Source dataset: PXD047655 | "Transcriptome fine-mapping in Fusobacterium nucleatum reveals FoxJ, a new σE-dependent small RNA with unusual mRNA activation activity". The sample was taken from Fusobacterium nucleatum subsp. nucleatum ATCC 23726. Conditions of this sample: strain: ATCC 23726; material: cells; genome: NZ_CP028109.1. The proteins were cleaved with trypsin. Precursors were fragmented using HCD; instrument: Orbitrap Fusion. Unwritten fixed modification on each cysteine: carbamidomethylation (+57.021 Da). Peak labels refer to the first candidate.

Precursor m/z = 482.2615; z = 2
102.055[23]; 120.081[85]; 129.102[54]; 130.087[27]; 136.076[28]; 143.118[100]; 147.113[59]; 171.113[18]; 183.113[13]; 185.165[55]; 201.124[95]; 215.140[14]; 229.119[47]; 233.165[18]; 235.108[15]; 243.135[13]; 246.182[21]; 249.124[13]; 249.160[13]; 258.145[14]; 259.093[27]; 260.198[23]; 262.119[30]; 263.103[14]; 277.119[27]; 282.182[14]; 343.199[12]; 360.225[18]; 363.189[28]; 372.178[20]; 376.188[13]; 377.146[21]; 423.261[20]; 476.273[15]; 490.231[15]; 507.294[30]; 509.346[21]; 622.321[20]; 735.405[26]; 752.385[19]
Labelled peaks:
147.11	y1+
246.18	y2+
360.23	y3+
507.29	y4+
622.32	y5+
735.41	y6+
229.12	b2+
129.10	y1-H2O+
130.09	y1-NH3+
343.20	y3-NH3+
201.12	a2+
376.19	internal LDF
377.15	internal DFN
490.23	internal LDFN
102.06	imm E
120.08	imm F
Best hit: VELDFNVK
Confidence: 0.99
Formula: C44H70N10O14
Theoretical neutral mass: 962.5073 Da
Precursor mass error: +1.2 ppm
Bond coverage: 6 of 7
Taxon: Fusobacterium nucleatum
Measured neutral mass: 962.508 Da
Order not shown by the fragments: V1-E2